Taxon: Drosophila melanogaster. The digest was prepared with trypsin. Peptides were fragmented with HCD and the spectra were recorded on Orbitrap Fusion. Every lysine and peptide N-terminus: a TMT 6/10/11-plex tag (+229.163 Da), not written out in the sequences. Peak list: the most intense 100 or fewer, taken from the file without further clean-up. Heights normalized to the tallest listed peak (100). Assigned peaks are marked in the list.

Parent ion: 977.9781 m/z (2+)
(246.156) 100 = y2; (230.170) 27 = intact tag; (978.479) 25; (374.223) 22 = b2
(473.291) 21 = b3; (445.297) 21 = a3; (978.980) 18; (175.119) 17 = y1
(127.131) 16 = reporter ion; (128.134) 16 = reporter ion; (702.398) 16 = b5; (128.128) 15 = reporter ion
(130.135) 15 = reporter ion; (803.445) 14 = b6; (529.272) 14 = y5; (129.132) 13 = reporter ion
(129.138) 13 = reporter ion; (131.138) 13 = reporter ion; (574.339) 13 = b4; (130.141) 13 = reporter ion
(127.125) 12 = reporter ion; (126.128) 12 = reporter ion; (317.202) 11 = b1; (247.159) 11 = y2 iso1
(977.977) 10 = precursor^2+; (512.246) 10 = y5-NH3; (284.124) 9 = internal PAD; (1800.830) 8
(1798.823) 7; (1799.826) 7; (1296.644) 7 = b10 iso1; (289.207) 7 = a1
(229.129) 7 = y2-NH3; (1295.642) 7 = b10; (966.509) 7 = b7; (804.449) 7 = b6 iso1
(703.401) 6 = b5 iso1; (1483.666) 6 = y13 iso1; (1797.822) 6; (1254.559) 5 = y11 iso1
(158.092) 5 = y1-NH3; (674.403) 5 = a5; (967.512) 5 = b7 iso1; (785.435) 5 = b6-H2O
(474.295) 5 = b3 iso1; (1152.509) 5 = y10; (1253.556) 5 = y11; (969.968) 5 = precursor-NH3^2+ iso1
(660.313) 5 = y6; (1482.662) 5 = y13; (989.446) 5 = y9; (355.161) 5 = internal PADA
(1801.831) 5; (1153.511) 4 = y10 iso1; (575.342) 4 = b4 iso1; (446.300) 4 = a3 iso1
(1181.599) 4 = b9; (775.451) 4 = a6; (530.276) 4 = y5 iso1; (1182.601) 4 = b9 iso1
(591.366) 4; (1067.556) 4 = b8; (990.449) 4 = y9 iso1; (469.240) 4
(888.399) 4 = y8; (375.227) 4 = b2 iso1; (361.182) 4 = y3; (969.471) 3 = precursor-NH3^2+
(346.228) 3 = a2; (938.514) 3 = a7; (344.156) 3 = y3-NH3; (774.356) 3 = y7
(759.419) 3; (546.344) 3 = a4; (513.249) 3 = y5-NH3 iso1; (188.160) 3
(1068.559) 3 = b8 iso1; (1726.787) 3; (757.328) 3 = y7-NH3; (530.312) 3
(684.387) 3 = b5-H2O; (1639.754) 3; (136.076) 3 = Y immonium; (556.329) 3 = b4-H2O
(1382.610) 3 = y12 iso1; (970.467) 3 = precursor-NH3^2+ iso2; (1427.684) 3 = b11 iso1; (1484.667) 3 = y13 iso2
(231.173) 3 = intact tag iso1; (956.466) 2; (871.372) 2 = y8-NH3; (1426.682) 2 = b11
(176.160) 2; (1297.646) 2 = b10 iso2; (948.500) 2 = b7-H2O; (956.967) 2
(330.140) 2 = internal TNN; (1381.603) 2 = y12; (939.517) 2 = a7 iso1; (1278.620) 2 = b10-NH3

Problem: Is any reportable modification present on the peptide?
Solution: No reportable modification.

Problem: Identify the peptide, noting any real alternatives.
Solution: SGVTQTYTNNMPADAR (confidence 99%)

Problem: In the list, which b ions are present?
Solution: b1, b2, b3, b4, b5, b6, b7, b8, b9, b10 and b11.